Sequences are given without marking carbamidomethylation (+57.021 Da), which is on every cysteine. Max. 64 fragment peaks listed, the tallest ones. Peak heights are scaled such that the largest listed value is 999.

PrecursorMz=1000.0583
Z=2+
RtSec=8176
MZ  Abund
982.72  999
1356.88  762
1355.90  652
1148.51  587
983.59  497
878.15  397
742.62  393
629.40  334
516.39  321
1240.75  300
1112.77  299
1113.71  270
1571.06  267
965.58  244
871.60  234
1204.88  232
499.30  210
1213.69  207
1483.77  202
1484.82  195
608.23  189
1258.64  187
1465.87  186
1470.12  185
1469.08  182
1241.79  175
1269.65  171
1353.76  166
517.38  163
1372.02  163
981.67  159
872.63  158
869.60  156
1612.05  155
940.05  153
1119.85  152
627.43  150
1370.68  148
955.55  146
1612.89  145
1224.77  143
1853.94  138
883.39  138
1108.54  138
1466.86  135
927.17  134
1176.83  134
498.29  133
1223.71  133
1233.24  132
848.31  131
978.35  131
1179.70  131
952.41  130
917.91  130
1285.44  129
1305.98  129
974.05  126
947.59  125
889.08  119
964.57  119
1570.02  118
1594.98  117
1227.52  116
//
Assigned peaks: 516.39 [y4] | 629.40 [y5 +L] | 742.62 [y6 +L] | 871.60 [y7 +E] | 1112.77 [y9 +LQ] | 1240.75 [y10 +Q] | 1355.90 [y11 +D] | 1469.08 [y12 +I] | 1570.02 [y13 +T] | 1370.68 [b12] | 1483.77 [b13 +L] | 1612.05 [b14 +Q] | 498.29 [y4-H2O] | 499.30 [y4-NH3] | 981.67 [y8-H2O] | 1223.71 [y10-NH3] | 627.43 [b6-NH3] | 869.60 [b8-H2O] | 1353.76 [b12-NH3] | 1465.87 [b13-H2O] | 1594.98 [b14-NH3] | 982.72 [b9-H2O or y8-NH3] | 872.63 [y7 13C] | 1241.79 [y10 13C] | 1470.12 [y12 13C] | 1484.82 [b13 13C] | 1612.89 [b14 13C]
Proposed sequence: TNTLTIDQLQELLQIQK
Match confidence: 0.99
PTMs: none
Bonds covered: 10 of 16
Neutral mass: 1998.102 Da

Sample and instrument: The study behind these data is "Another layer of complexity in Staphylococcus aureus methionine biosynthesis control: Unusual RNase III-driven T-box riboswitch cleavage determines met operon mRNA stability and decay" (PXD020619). Sample organism: Staphylococcus aureus subsp. aureus str. Newman. Peptides were produced with trypsin as the protease. Peptides were fragmented with CID. The fragment scans are low resolution (about ±0.5 m/z).